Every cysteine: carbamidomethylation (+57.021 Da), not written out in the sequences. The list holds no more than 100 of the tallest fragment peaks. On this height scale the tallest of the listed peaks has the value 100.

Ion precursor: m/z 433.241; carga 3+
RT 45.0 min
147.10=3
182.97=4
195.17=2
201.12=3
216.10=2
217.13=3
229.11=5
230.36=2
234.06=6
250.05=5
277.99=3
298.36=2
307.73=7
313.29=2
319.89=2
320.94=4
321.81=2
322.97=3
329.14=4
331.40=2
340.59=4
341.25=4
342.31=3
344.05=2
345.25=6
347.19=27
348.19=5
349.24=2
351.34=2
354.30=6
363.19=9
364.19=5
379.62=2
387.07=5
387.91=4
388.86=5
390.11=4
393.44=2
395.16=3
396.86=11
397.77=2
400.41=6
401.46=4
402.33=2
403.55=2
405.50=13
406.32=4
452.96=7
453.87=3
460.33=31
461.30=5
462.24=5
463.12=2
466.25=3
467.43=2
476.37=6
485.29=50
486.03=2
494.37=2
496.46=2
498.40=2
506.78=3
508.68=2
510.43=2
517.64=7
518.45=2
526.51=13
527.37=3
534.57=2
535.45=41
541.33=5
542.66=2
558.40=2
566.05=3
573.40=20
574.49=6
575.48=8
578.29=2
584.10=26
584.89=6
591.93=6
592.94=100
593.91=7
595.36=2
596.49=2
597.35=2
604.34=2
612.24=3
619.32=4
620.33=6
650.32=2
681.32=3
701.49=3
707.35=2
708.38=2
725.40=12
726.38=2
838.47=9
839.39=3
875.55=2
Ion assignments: 147.10 y1 +K, 234.06 y2 +S, 347.19 y3 +L, 460.33 y4 +I, 573.40 y5 +L, 701.49 y6 +Q, 875.55 y8 +SS, 535.45 y10(2+) +GH, 592.94 y11(2+) +D, 229.11 b2 +LD, 597.35 b6, 725.40 b7 +Q, 363.19 b7(2+), 838.47 b8 +L, 526.51 y10-18(2+), 584.10 y11-18(2+), 461.30 y4 13C, 574.49 y5 13C, 726.38 b7 13C, 839.39 b8 13C
Assignment: LDGHSSQLILSK (firm)
PTMs: none; Molecular formula: C56H96N16O19; Explained intensity: 49%; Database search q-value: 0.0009; Protein: Segregation and condensation protein A (mhp653, Q5ZZQ4); Organism: Mesomycoplasma hyopneumoniae; Residues the ladder does not order: G3-H4

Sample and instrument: Species in the dataset: Mesomycoplasma hyopneumoniae 232 and Mycoplasma feriruminatoris. Protease used: trypsin. Setup: LTQ Orbitrap Velos, CID. MS2 resolution: low (0.5 m/z tolerance).